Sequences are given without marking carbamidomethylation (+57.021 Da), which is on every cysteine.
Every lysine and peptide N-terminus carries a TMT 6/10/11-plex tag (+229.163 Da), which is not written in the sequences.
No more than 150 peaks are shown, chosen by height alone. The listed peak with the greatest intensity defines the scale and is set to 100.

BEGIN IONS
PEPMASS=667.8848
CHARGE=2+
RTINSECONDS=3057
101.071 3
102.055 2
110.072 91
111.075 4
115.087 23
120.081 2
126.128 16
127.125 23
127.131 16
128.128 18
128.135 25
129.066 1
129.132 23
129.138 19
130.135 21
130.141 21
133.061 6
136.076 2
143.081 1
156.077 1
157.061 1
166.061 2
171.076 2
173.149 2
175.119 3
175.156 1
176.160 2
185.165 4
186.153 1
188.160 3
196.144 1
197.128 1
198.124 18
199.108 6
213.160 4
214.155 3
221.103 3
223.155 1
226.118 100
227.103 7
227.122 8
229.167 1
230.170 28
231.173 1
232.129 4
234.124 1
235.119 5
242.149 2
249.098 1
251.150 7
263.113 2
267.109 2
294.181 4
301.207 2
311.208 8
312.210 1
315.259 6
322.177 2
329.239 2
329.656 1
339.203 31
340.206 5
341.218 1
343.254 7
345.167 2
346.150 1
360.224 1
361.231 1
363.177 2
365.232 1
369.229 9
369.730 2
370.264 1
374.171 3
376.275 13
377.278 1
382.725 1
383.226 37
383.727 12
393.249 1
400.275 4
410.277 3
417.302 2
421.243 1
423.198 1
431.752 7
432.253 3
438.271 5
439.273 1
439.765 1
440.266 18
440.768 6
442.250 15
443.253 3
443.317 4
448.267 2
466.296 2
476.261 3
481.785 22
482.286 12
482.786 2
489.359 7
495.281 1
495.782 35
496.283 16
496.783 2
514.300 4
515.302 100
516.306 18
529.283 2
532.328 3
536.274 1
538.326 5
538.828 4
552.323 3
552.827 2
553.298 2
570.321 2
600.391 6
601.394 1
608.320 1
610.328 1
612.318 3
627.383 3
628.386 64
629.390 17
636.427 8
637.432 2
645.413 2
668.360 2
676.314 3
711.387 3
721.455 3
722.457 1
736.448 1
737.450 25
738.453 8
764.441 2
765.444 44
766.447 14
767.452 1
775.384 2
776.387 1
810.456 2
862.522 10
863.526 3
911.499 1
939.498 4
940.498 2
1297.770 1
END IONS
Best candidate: IGDLHPQIVN (99%)
Formula: C57[13C]4H100N15[15N]O17
Precursor mass error: -0.5 ppm
Intensity explained: 75%
Cleavages seen: 9 of 9
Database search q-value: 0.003
Species: Homo sapiens
Peptide ends: one end was not made by the enzyme
Ion assignments:
101.071	immonium Q
110.072	immonium H
111.075	immonium H isotope
126.128	reporter
127.125	reporter
127.131	reporter
128.128	reporter
128.135	reporter
129.132	reporter
129.138	reporter
130.135	reporter
130.141	reporter
133.061	y1
185.165	int IV-CO
198.124	int PQ-CO
213.160	int IV
214.155	int QI-CO
223.155	int LH-CO
226.118	int PQ
227.122	int PQ isotope
230.170	cleaved tag
231.173	cleaved tag isotope
232.129	y2
235.119	int HP
242.149	int QI
251.150	int LH
315.259	a1
339.203	int PQI
340.206	int PQI isotope
341.218	int QIV
343.254	b1
363.177	int HPQ
383.226	b5++
383.727	b5++ isotope
400.275	b2
423.198	int GDLH
431.752	b6++
432.253	b6++ isotope
438.271	int PQIV
439.273	int PQIV isotope
476.261	int LHPQ
495.782	b7++
496.283	b7++ isotope
496.783	b7++ 2nd isotope
515.302	b3
516.306	b3 isotope
552.323	b8++
552.827	b8++ isotope
553.298	y5-NH3
570.321	y5
600.391	a4
601.394	a4 isotope
628.386	b4
629.390	b4 isotope
737.450	a5
738.453	a5 isotope
765.444	b5
766.447	b5 isotope
767.452	b5 2nd isotope

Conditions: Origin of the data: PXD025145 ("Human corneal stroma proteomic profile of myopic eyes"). Taxonomy: Homo sapiens. Protease for the digest: trypsin. MS/MS on Q Exactive, fragmentation by HCD.